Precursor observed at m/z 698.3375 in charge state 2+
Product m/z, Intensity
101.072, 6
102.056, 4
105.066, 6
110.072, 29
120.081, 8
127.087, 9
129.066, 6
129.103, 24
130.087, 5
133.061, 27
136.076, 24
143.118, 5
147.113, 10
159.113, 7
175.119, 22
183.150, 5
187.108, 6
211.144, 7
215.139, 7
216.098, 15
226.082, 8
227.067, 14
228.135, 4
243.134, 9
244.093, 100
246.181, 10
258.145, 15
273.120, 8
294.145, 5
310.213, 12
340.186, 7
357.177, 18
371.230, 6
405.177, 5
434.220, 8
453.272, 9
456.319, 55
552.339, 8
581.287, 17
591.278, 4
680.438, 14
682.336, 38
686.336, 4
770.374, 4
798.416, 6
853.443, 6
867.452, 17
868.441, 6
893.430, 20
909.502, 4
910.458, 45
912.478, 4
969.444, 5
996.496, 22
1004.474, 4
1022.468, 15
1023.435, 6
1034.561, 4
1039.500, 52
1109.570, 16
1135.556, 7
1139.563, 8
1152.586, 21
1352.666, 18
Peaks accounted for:
mz,ion
175.12,y1 +R
434.22,y3 +C(+57.02)V
581.29,y4 +F
682.34,y5 +T
853.44,y6 +K(+43.01)
910.46,y7 +G
1039.50,y8 +E
1152.59,y9 +I
244.09,b2 +DQ
357.18,b3 +I
893.43,y7-NH3
1022.47,y8-NH3
1135.56,y9-NH3
226.08,b2-H2O
227.07,b2-NH3
216.10,a2
215.14,IE-CO internal
243.13,IE internal
101.07,immonium Q
102.06,immonium E
120.08,immonium F
Sequence: DQIEGK(+43.01)TFC(+57.02)VR
Confidence: highly likely
Could also be: -
Modifications: carbamylation on K6 and carbamidomethylation on C9; Formula: C58H94N18O20S; Error: -0.6 ppm; Intensity explained: 49%; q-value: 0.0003; Observed mass: 1394.660 Da; Stretches of unproven order: D1-Q2, C9-V10

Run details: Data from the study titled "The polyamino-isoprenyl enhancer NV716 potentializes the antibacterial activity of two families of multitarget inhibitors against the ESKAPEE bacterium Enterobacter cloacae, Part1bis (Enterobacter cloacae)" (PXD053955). Sample: Enterobacter cloacae. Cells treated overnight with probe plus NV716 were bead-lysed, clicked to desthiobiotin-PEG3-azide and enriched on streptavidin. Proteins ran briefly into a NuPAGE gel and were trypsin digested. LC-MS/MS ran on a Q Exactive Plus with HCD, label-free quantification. Recorded for this sample: strain: ATCC 23355; material: cell lysate; extract: streptavidin enrichment of click-labelled proteins. The peptides come from proteins digested with trypsin. Recorded on Q Exactive Plus. Where isotope peaks gave a fragment's charge, it was converted to its singly charged m/z.